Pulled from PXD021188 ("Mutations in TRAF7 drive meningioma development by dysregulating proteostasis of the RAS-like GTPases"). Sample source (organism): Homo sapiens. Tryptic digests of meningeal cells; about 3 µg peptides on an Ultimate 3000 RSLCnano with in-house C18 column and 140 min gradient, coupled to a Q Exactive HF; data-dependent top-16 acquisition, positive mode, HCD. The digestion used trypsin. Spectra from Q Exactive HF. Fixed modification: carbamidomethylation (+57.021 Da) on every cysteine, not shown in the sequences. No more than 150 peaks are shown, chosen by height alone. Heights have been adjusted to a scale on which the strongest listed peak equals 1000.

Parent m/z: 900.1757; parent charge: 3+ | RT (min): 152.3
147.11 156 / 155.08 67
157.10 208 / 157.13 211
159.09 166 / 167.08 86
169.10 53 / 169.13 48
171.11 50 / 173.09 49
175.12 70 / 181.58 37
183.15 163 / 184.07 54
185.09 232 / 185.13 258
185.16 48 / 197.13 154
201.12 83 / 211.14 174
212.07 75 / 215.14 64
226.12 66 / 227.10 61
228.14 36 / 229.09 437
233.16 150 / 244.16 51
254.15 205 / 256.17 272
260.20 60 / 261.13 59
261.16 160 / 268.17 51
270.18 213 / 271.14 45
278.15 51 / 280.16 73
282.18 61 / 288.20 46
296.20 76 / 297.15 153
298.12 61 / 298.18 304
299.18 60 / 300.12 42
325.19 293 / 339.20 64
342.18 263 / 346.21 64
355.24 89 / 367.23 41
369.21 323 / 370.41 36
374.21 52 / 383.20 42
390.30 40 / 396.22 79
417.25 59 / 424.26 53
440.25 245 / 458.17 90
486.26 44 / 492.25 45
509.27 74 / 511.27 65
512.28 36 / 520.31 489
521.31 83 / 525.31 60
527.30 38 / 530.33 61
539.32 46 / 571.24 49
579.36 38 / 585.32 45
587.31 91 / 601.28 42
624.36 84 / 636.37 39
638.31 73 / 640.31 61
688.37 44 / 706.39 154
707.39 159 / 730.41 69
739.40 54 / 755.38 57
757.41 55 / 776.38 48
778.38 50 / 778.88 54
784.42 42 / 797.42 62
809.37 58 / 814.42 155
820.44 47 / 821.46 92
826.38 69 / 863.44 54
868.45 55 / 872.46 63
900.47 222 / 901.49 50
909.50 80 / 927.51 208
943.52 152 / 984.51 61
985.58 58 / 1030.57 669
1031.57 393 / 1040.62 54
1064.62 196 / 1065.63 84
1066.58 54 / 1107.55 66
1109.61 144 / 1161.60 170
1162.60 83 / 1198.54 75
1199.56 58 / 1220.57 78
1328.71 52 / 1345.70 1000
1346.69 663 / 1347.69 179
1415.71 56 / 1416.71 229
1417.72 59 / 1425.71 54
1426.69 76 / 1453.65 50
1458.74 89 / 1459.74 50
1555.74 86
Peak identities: y1 = 147.11 | a2 = 157.13 | Imm-W = 159.09 | b2 = 185.13 | b3 = 256.17 | y2 = 260.20 | internal-LPS-H2O = 280.16 | internal-LPS = 298.18 | internal-PLN = 325.19 | b4-H2O = 339.20 | internal-AGLL = 355.24 | internal-PYL = 374.21 | b5 = 486.26 | y4 = 520.31 | y4 M+1 = 521.31 | b6 = 585.32 | internal-PSMPLN = 640.31 | y5 = 706.39 | b8-H2O = 739.40 | b8 = 757.41 | b9 = 814.42 | y6 = 820.44 | y14-NH3++ = 821.46 | b10-H2O = 909.50 | b10 = 927.51 | y8 = 1030.57 | y8 M+1 = 1031.57 | b11 = 1040.62 | b12-H2O = 1109.61 | y9 = 1161.60 | y9 M+1 = 1162.60 | y11 = 1345.70 | y11 M+1 = 1346.69 | y11 M+2 = 1347.69
Best match: ALATEVTAGLLSLLPSMPLNWPYLK
Confidence: fairly confident
Close rivals: n/a
Monoisotopic mass: 2697.4815 Da
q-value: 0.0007
Protein: Wolframin (WFS1, O76024)
Neutral mass: 2697.505 Da
Residues the ladder does not order: A1-L2, T4-E5, T7-A8, S12-L14, P15-S16, P18-L19, P22-Y23